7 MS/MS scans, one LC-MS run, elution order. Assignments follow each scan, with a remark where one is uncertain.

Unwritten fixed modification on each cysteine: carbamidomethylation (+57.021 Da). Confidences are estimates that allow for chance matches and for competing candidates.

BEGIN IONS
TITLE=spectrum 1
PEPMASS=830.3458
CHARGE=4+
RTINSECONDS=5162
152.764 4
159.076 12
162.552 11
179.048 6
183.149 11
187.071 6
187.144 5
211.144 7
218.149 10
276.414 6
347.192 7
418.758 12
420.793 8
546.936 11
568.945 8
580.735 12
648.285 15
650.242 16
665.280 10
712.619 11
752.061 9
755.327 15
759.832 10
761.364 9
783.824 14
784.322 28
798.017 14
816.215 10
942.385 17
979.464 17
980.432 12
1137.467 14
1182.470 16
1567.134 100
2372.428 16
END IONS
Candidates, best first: {"DAPLS[Phospho]SKEHDDGTNFDYDHDAFLGEDEAK": 0.45, "DAPLSS[Phospho]KEHDDGTNFDYDHDAFLGEDEAK": 0.40}
The site of the modification is ambiguous.
Identified fragments for the leading candidate: 218.149: y2, 347.192: y3, 648.285: y6, 761.364: y7, 979.464: y9, 755.327: y13++, 1137.467: y20++, 783.824: y27++++, 187.071: b2, 580.735: b10++, 665.280: y12-NH3++, 159.076: a2

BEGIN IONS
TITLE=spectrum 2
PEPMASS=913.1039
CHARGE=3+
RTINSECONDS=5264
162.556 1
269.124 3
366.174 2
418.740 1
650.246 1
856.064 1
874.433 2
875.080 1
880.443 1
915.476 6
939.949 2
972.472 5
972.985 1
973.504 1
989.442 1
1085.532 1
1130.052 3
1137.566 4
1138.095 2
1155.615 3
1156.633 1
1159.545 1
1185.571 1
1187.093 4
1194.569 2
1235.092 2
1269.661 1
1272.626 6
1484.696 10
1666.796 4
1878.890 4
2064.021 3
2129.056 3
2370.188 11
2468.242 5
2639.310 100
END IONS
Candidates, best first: {"GGGPPPIGKPDIS[Phospho]PDLEDGRPAWNSK": 0.90}
Share of listed intensity explained: 29%; Order not fixed by the main ion series: G3-P4, P6-D11, I12-S13, P14-D15, E17-D18, G19-K26
Identified fragments: 915.476: y8, 1159.545: y10, 1272.626: y11, 1484.696: y13, 1235.092: y22++, 875.080: y24+++, 269.124: b4, 366.174: b5, 973.504: b11, 1666.796: y15-H3PO4, 1878.890: y17-H3PO4, 939.949: y17-H3PO4++, 2064.021: y19-H3PO4, 1137.566: y21-H3PO4++, 2468.242: y23-H3PO4, 1155.615: b13-H3PO4, 880.443: parent-H3PO4+++

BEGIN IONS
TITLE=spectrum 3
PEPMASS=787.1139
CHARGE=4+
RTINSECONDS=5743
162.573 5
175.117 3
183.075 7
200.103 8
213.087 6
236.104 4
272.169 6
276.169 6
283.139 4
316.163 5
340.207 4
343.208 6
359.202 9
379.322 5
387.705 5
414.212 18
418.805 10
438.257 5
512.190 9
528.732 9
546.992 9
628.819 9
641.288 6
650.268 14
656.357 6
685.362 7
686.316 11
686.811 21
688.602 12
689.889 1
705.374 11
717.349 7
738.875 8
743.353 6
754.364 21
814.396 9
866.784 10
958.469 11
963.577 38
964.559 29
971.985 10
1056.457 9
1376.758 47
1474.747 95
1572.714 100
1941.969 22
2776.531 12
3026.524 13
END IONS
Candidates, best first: {"AQGSGEFSSLPAKDSVPDPFAPSS[Phospho]PHQAPR as its M+1 isotope": 0.85}
Share of listed intensity explained: 31%; Order not fixed by the main ion series: A1-Q2, G3-D18, P19-A21, P22-S24, P25-Q27
Identified fragments: 175.117: y1, 272.169: y2, 343.208: y3, 705.374: y6, 1056.457: y9, 528.732: y9++, 686.316: y12++, 200.103: b2, 387.705: y7-H3PO4++, 958.469: y9-H3PO4, 743.353: y14-H3PO4++, 183.075: b2-NH3, 1572.714: parent++, 686.811: y12++ isotope

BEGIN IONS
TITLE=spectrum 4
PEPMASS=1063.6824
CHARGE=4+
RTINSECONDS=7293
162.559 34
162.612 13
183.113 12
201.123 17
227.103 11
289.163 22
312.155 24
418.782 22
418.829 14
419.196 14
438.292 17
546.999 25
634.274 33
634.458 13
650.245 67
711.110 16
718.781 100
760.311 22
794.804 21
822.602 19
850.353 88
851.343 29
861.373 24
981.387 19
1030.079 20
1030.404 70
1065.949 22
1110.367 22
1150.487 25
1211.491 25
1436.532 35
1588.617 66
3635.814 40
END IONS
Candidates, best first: {"EVTSDESLPYFSHGQDSQEYFVST[Phospho]PEDNMSESEEGGR as its M+2 isotope": 0.30, "EVTSDESLPYFSHGQDS[Phospho]QEYFVSTPEDNMSESEEGGR as its M+2 isotope": 0.05, "EVTSDESLPYFS[Phospho]HGQDSQEYFVSTPEDNMSESEEGGR as its M+2 isotope": 0.05, "EVTSDESLPYFSHGQDSQEYFVS[Phospho]TPEDNMSESEEGGR as its M+2 isotope": 0.05}
The site of the modification is ambiguous.
Identified fragments for the leading candidate: 289.163: y3, 634.274: y6, 850.353: y8, 981.387: y9, 1436.532: y13, 718.781: y13++, 861.373: b8, 1150.487: b20++, 760.311: y14-H3PO4++, 312.155: b3-H2O, 201.123: a2, 227.103: PE internal

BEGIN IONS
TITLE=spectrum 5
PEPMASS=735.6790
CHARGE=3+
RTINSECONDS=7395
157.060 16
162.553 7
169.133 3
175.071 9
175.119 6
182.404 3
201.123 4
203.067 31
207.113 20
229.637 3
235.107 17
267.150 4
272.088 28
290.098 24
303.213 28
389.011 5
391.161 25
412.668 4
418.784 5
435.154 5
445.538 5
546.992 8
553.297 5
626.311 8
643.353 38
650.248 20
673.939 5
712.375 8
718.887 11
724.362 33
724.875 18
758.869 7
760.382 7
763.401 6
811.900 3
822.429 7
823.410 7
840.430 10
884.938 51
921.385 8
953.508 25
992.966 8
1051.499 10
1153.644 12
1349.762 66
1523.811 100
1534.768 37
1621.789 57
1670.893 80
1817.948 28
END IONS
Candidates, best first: {"SDSFFSSPVSLIQS[Phospho]PQDKR": 0.99}
Share of listed intensity explained: 82%; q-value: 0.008; Order not fixed by the main ion series: S1-D2, P8-V9, S10-L11, I12-S14, P15-D17
Identified fragments: 175.119: y1, 303.213: y2, 643.353: y5, 1051.499: y8, 626.311: y10++, 724.362: y12++, 1534.768: y13, 1621.789: y14, 884.938: y15++, 203.067: b2, 290.098: b3, 712.375: y6-H3PO4, 840.430: y7-H3PO4, 921.385: y7-NH3, 953.508: y8-H3PO4, 1153.644: y10-H3PO4, 1349.762: y12-H3PO4, 718.887: y13-H3PO4++, 758.869: y13-H2O++, 1523.811: y14-H3PO4, 1670.893: y15-H3PO4, 1817.948: y16-H3PO4, 992.966: y17-H2O++, 272.088: b3-H2O, 175.071: a2, 201.123: SL internal, 207.113: SF-CO internal, 235.107: SF internal

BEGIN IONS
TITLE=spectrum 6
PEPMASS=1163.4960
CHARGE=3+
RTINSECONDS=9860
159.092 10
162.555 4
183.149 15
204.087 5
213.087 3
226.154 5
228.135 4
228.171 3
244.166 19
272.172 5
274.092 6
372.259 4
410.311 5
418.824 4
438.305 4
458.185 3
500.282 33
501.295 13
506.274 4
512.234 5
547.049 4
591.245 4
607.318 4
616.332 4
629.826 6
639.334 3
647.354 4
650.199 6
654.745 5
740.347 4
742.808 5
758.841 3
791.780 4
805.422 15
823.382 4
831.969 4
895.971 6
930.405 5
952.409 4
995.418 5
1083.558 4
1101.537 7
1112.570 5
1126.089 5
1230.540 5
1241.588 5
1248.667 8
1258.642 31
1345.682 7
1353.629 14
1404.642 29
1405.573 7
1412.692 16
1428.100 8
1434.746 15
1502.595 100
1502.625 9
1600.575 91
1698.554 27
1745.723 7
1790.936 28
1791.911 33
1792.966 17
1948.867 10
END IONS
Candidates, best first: {"KVPIPEGLDLDAWINEPPS[Phospho]ES[Phospho]ES[Phospho]EDEKPK": 0.85}
Share of listed intensity explained: 34%; Order not fixed by the main ion series: K1-V2, P3-I4, P5-A12, I14-E16, P17-E24, P28-K29
Identified fragments: 244.166: y2, 372.259: y3, 501.295: y4, 616.332: y5, 1698.554: y13, 228.171: b2, 438.305: b4, 1248.667: b12, 1434.746: b13, 1790.936: b16, 895.971: b16++, 226.154: y2-H2O, 1600.575: y13-H3PO4, 1428.100: b24-H2O++, 410.311: a4, 512.234: PEGLD internal, 159.092: Imm-W

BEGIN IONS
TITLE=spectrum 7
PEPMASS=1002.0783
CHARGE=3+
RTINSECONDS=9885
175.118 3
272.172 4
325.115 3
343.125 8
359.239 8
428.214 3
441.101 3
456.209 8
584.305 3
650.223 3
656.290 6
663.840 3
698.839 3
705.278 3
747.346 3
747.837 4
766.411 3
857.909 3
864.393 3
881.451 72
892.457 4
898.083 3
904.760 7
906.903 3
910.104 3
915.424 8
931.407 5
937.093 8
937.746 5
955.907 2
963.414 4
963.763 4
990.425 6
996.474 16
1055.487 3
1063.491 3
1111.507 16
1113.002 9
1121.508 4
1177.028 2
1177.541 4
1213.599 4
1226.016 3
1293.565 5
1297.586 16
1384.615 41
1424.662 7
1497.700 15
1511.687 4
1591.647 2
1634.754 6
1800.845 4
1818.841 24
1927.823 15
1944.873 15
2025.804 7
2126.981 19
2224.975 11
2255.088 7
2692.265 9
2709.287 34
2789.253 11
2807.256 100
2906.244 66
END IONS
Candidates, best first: {"S[Phospho]ASDIKS[Phospho]LGS[Phospho]PSHLSWDDPFYDIAR": 0.75, "SAS[Phospho]DIKS[Phospho]LGS[Phospho]PSHLSWDDPFYDIAR": 0.20}
The site of the modification is ambiguous.
Identified fragments for the leading candidate: 175.118: y1, 359.239: y3, 881.451: y7, 996.474: y8, 1111.507: y9, 1297.586: y10, 1384.615: y11, 1497.700: y12, 1634.754: y13, 1818.841: y15, 1226.016: y20++, 441.101: b4, 1800.845: y15-H2O, 1944.873: y17-H3PO4, 2224.975: y19-H3PO4, 1177.028: y20-H3PO4++, 343.125: b4-H3PO4, 456.209: b5-H3PO4, 584.305: b6-H3PO4, 864.393: b8-H3PO4, 705.278: b13-H3PO4++, 2025.804: b18-H3PO4

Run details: In terms of species, the sample is from Carassius carassius. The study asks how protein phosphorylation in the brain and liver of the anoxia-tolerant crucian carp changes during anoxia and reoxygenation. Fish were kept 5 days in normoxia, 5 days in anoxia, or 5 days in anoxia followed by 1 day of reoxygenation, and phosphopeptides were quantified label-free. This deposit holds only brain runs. Sample conditions: material: brain; extract: phosphopeptides (TiO2 enrichment). Enzyme: trypsin. Spectrometer: Q Exactive.